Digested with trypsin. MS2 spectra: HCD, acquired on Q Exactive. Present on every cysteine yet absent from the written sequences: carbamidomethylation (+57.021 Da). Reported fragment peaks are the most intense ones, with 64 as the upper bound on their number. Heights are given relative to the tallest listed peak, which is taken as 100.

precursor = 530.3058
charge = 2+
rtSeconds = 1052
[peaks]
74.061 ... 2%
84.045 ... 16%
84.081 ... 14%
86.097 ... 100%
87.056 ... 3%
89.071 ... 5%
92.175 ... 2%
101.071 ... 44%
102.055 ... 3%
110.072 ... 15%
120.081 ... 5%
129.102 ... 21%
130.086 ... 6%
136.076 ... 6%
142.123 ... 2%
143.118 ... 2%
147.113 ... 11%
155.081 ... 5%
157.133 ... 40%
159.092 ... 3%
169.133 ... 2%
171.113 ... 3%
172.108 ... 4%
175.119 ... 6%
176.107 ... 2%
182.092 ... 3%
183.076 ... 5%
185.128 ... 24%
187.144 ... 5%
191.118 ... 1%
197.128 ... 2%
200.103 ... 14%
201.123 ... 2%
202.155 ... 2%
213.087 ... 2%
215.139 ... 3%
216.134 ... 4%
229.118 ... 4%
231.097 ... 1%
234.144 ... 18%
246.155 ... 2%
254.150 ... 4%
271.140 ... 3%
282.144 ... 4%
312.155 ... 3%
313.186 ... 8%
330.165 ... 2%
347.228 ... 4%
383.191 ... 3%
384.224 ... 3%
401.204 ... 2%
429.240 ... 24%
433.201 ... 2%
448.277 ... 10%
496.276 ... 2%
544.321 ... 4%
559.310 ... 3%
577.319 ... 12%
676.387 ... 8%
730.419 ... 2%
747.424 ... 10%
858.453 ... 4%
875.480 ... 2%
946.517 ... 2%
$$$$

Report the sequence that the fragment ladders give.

The uncharged mass of the precursor at m/z 530.3058 (2+) is 1058.597 Da.

y series (read from the C-terminus; start 19.018, water plus a proton):
y1 147.113: +128.095 = K
y2 234.144: +87.031 = S
y3 347.228: +113.084 = L/I
y4 448.277: +101.049 = T
y5 577.319: +129.042 = E
y6 676.387: +99.068 = V
y7 747.424: +71.037 = A
y8 875.480: +128.056 = Q
y9 946.517: +71.037 = A
Remaining mass between the last y ion and MH+: 113.09 = L/I

From the N-terminus, the b series, with one proton (1.007) as its origin:
b2 185.128: +184.121 = a gap that may be A + L/I (this step gives no order)
b3 313.186: +128.058 = Q
b4 384.224: +71.038 = A

It matches LAQAVETISK, which is 1058.597 Da by calculation. The masses do not tell L from I, so that choice is not read from the ladders.

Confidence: very high
Assignments:
74.061 immonium T
84.045 immonium E-H2O
84.081 immonium K-NH3
86.097 immonium L/I
101.071 immonium Q
102.055 immonium E
129.102 y1-H2O
130.086 y1-NH3
143.118 internal AV-CO
147.113 y1
157.133 a2
171.113 internal AV
172.108 internal AQ-CO
185.128 b2
187.144 internal TI-CO
197.128 internal TI-H2O
200.103 internal AQ
201.123 internal IS
213.087 internal ET-H2O
215.139 internal TI
216.134 y2-H2O
229.118 internal VE
231.097 internal ET
234.144 y2
271.140 internal AQA
312.155 internal VET-H2O
313.186 b3
330.165 internal VET
347.228 y3
384.224 b4
401.204 internal AVET
429.240 y8-H2O^2+
448.277 y4
559.310 y5-H2O
577.319 y5
676.387 y6
747.424 y7
858.453 y8-NH3
875.480 y8
946.517 y9